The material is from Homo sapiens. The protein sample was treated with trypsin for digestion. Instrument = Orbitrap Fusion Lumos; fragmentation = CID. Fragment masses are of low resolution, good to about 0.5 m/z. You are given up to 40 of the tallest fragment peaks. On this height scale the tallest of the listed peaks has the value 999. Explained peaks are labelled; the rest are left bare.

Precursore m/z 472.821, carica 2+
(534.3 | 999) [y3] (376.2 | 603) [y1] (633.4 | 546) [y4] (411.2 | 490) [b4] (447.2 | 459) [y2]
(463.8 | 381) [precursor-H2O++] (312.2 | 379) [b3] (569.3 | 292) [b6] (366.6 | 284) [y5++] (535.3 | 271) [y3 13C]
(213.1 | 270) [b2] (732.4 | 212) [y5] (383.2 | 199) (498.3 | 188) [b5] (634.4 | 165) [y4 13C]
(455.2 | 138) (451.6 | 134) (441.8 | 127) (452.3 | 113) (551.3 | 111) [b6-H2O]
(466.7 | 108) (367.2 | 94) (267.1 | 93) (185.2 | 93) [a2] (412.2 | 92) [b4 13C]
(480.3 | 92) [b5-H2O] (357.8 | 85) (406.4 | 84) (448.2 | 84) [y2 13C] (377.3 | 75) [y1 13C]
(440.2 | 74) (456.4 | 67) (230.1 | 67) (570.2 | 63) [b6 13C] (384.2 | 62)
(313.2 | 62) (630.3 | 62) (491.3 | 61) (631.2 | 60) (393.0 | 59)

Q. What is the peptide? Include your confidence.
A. VLVVSAK[+229.1629]
Probability correct: 0.99
Competing matches: nothing close